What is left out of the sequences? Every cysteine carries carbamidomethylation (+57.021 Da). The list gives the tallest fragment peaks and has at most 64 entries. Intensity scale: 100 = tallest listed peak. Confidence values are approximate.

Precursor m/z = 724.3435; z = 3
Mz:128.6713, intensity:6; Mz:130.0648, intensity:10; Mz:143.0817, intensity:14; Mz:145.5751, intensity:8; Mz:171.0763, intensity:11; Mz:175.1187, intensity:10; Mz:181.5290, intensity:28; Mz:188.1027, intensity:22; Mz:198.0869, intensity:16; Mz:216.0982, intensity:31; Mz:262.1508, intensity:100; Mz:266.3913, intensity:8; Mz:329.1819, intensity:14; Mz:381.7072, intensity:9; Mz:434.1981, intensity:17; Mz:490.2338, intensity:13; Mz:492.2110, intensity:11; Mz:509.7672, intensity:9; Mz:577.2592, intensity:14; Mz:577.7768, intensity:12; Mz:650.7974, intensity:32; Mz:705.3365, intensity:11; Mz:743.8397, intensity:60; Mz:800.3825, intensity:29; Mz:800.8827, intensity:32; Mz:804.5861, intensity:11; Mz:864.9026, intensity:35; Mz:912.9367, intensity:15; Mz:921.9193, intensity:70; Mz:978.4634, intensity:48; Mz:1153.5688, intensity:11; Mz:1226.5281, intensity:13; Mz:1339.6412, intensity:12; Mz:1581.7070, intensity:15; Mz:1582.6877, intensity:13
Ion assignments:
- 175.1187: y1
- 262.1508: y2
- 434.1981: y4
- 492.2110: y8++
- 577.2592: y10++
- 650.7974: y11++
- 743.8397: y12++
- 800.3825: y13++
- 864.9026: y14++
- 921.9193: y15++
- 978.4634: y16++
- 216.0982: b2
- 329.1819: b3
- 198.0869: b2-H2O
- 188.1027: a2
- 800.8827: y13++ 13C
Potential peptides:
- NTLNELWFGIYDRDGDSR | 0.99
Calculated mass: 2170.0079 Da
Explained intensity: 70%
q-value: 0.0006
Observed mass: 2170.009 Da
Order not shown by the fragments: N1-T2, G9-I10, Y11-D14, G15-D16

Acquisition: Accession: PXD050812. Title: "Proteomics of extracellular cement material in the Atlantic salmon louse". The sample comes from Lepeophtheirus salmonis. The sample: material: cement (egg string material); time: adult female; extract: SDS-PAGE gel band at 100 kDa. The digest was prepared with trypsin. For these measurements the instrument was Orbitrap Eclipse and fragmentation was done by HCD.